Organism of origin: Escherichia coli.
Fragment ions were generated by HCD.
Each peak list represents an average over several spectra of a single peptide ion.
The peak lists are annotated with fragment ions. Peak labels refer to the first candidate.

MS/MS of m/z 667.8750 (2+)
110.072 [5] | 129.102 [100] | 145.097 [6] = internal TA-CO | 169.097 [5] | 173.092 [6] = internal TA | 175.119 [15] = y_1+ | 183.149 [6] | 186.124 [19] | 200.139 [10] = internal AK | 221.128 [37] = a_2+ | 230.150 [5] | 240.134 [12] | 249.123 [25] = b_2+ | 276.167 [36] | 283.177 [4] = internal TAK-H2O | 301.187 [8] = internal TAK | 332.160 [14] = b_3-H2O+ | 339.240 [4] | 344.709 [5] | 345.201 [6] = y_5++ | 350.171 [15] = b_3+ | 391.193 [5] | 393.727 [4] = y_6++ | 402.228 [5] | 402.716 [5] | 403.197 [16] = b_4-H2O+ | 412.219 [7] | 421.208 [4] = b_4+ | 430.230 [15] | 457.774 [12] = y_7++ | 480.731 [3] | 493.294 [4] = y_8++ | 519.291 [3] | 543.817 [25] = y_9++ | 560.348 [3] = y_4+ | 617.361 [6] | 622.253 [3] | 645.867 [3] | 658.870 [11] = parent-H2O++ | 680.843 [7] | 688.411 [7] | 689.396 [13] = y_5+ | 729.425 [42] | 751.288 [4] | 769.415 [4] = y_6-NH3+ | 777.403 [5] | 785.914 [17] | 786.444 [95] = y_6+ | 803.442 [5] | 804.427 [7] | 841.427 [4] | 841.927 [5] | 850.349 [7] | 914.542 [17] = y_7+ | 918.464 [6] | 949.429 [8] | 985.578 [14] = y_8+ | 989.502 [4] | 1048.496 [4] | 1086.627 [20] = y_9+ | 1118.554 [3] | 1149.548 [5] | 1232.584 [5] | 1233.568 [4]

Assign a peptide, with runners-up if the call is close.
  TFTAKPET(cam)VKR: 0.99

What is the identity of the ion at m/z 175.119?
mz=175.119; ion=y_1+; description=the last residue (R), charge 1+

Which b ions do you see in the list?
b2, b3 and b4.

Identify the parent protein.
Large ribosomal subunit protein uL13 (rplM, P0AA10), residues 3 to 13.

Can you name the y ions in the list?
y1, y4, y5, y6, y7, y8 and y9.